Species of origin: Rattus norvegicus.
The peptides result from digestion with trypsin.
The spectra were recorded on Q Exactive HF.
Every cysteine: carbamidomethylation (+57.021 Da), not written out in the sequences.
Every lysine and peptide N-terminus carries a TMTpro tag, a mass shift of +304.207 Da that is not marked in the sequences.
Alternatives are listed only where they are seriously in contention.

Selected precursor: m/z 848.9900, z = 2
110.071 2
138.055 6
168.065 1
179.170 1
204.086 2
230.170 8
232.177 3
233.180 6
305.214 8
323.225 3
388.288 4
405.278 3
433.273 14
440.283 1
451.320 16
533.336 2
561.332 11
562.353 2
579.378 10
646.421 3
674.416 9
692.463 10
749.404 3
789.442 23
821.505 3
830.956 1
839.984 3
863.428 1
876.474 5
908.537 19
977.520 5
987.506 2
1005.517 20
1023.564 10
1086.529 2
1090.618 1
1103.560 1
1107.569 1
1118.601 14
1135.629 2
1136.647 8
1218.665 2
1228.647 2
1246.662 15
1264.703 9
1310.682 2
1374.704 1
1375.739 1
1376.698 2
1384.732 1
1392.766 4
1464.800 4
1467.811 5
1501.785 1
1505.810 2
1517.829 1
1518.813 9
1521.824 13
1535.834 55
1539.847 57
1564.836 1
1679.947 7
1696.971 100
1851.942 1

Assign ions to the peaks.
whole tag: 305.214
a1: 405.278
b1: 433.273
y1: 451.320
a2: 533.336
b2: 561.332
y2-NH3: 562.353
y2: 579.378
a3: 646.421
b3: 674.416
y3: 692.463
b4: 789.442
y4: 821.505
prec-H2O^2+: 839.984
b5: 876.474
y5: 908.537
a6: 977.520
b6-H2O: 987.506
b6: 1005.517
y6: 1023.564
b7: 1118.601
y7: 1136.647
a8: 1218.665
b8-H2O: 1228.647
b8: 1246.662
y8: 1264.703
prec: 1696.971

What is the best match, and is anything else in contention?
QQLDSELQK
Confidence in the match: very strong, 99%

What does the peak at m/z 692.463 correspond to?
m/z 692.463 represents y3, namely the last 3 residues (LQK), charge 1+.

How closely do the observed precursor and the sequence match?
The calculated m/z equals 848.9899; accordingly, the error equals +0.1 ppm.